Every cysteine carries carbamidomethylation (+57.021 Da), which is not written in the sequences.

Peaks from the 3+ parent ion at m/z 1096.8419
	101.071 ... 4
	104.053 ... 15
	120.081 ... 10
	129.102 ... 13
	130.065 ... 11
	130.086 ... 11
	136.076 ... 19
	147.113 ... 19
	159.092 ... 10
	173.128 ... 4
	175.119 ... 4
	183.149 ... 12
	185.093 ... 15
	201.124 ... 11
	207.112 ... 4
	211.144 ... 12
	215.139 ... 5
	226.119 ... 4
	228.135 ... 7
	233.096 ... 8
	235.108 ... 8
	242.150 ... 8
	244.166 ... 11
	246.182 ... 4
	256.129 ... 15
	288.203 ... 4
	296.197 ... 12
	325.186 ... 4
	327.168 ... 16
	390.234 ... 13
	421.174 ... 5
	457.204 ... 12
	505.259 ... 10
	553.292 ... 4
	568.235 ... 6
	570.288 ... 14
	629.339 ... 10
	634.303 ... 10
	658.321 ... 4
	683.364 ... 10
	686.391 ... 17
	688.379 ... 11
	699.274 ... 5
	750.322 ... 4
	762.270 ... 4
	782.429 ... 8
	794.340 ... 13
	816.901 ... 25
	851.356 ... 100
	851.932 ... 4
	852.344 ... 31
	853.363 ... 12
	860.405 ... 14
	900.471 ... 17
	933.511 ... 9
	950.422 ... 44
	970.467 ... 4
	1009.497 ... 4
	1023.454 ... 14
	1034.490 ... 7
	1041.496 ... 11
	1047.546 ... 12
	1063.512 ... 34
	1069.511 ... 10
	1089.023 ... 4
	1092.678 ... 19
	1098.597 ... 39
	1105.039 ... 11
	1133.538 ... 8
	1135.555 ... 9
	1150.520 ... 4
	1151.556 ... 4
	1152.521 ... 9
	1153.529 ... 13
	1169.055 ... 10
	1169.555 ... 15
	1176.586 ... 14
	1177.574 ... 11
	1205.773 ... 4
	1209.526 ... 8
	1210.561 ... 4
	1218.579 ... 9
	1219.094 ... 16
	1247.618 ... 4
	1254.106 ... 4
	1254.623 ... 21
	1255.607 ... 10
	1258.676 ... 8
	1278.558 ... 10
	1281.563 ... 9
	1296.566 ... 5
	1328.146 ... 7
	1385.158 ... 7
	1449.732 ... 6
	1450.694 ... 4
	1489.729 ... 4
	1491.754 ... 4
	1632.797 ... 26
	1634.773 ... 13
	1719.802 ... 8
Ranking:
  YAMDAFGGPIWSMAASPSGSQLLVGCEDGSVK - confident, 99%
Molecular formula: C143H218N36O47S3
Theoretical neutral mass: 3287.4937 Da
Matched intensity: 47%
From protein: U3 small nucleolar RNA-associated protein 4 homolog (UTP4, Q969X6)
Position in protein: 95-126
Organism: Homo sapiens
Neutral mass: 3287.504 Da
Peak annotations:
| m/z | ion |
|---|---|
| 101.071 | imm Q |
| 104.053 | imm M |
| 120.081 | imm F |
| 129.102 | y1-H2O |
| 130.086 | y1-NH3 |
| 136.076 | imm Y |
| 147.113 | y1 |
| 159.092 | imm W |
| 207.112 | a2 |
| 235.108 | b2 |
| 246.182 | y2 |
| 256.129 | internal ASP |
| 325.186 | internal GGPI |
| 327.168 | internal AASP |
| 390.234 | y4 |
| 457.204 | internal PSGSQ |
| 505.259 | y5 |
| 570.288 | internal PSGSQL |
| 634.303 | y6 |
| 699.274 | b6 |
| 794.340 | y7 |
| 816.901 | y16(2+) |
| 851.356 | y8 |
| 860.405 | y17(2+) |
| 950.422 | y9 |
| 1023.454 | b10 |
| 1063.512 | y10 |
| 1133.538 | y22(2+) |
| 1176.586 | y11 |
| 1209.526 | b11 |
| 1278.558 | b12-H2O |
| 1296.566 | b12 |
| 1632.797 | y16 |
| 1719.802 | y17 |

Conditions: Organism(s): Homo sapiens. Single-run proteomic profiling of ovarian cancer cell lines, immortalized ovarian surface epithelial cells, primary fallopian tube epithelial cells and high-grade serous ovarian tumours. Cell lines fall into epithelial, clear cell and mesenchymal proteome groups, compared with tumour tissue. Recorded for this sample: material: cell line; strain: A2780. Enzymatic digestion was performed using trypsin. Fragmentation type: HCD.